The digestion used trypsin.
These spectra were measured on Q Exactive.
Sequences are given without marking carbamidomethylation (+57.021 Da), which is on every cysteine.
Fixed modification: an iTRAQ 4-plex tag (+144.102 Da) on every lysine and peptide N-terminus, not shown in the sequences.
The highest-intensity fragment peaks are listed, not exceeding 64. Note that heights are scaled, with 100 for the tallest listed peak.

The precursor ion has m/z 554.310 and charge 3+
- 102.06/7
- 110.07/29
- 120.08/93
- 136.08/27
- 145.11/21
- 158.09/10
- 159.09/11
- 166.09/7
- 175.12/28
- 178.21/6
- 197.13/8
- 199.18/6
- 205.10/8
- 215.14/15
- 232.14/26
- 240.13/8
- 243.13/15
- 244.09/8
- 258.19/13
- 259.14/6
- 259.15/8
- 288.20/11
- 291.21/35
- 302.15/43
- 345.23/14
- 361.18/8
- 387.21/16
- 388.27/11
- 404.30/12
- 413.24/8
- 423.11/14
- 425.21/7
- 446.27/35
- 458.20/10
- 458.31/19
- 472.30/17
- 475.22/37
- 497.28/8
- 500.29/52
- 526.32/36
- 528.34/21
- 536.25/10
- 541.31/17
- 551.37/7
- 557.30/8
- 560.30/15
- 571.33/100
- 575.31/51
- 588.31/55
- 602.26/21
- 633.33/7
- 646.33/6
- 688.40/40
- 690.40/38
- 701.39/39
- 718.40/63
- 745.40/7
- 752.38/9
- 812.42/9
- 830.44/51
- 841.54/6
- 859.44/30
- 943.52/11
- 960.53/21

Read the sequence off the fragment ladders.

The precursor appears at m/z 554.310 with charge 3+; its neutral mass is 1659.908 Da.

y series, C-terminal residue first, counted from water plus a proton (19.018):
y1 175.12: +156.10 = R
y2 232.14: +57.02 = G
y3 361.18: +129.04 = E
y4 475.22: +114.04 = N
y5 588.31: +113.09 = L/I
y6 701.39: +113.08 = L/I
y7 830.44: +129.05 = E
y8 943.52: +113.08 = L/I
Remainder from the last y ion to MH+: 717.40 = a gap (residues unknown)

b ladder, read from the N-terminal end, beginning with a proton (1.007):
b1 259.15: +258.14 = N with the terminal +144.10
b? 387.21: +128.06 = a gap (could be Q, or A + G, in either order)
b? 500.29: +113.08 = L/I
b? 571.33: +71.04 = A
b? 718.40: +147.07 = F
b? 960.53: +242.13 = a gap (could be E + L/I, in either order)

Combined: N{128.06}LAFLELLNEGR. These steps give only the mass of each gap. Any L could be I.

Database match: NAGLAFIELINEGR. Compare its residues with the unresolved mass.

The gap of 128.06 is AG, calculated 128.059.
Its calculated mass is 1659.907 Da, and the precursor gives 1659.908.

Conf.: 0.99
Matched peaks:
| m/z | ion |
|---|---|
| 102.06 | E immonium |
| 120.08 | F immonium |
| 145.11 | tag ion |
| 158.09 | y1-NH3 |
| 175.12 | y1 |
| 215.14 | int IE-CO |
| 232.14 | y2 |
| 243.13 | int IE |
| 244.09 | int NE |
| 259.15 | b1 |
| 361.18 | y3 |
| 387.21 | b3 |
| 458.20 | y4-NH3 |
| 472.30 | a4 |
| 475.22 | y4 |
| 500.29 | b4 |
| 571.33 | b5 |
| 588.31 | y5 |
| 690.40 | a6 |
| 701.39 | y6 |
| 718.40 | b6 |
| 812.42 | y7-H2O |
| 830.44 | y7 |
| 943.52 | y8 |
| 960.53 | b8 |